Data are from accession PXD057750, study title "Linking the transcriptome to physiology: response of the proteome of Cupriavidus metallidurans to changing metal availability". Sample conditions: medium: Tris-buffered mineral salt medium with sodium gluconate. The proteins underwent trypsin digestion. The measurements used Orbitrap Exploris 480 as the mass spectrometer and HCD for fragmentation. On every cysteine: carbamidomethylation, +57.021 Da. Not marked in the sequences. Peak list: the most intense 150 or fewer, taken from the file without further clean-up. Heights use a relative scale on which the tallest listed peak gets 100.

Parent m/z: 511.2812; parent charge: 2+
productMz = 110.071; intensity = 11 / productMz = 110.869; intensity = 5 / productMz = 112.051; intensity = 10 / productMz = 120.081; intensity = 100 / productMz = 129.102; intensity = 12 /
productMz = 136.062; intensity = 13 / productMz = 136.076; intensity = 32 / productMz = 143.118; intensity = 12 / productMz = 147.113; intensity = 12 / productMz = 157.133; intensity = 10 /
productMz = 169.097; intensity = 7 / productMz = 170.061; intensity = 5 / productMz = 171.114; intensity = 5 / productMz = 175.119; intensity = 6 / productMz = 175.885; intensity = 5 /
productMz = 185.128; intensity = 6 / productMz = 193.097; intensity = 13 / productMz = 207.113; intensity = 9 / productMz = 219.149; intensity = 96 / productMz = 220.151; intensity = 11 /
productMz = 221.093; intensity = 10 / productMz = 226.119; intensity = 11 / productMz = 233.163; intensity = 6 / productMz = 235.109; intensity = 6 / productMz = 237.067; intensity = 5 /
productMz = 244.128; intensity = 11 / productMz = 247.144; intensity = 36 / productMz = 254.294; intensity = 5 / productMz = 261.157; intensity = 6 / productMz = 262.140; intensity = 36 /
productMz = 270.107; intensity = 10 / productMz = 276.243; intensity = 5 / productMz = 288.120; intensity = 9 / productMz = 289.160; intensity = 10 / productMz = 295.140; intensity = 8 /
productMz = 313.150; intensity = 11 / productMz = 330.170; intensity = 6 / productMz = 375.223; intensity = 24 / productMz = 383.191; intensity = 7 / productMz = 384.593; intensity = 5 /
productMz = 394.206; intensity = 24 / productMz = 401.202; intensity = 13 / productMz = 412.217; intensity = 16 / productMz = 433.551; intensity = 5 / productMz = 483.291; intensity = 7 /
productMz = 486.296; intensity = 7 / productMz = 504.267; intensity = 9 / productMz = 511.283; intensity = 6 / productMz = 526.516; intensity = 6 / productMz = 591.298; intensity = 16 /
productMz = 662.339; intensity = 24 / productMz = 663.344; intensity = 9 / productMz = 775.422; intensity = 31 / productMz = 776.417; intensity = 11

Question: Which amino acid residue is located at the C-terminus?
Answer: Lysine, K.

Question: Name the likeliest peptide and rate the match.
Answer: VFLASEIN[Deamidated]K (confidence 95%)

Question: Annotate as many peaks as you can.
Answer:
120.081: imm(F)
219.149: a2
262.140: y2
247.144: b2
775.422: y7
375.223: y3
662.339: y6
591.298: y5
401.202: internal LASE
147.113: y1
129.102: y1-H2O
220.151: a2 iso1
244.128: y2-H2O
270.107: internal ASE-H2O
157.133: internal LA-CO
288.120: internal ASE
663.344: y6 iso1
504.267: y4
511.283: prec^2+
185.128: internal LA

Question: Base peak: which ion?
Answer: m/z 120.081 corresponds to imm(F), i.e. the immonium ion of phenylalanine.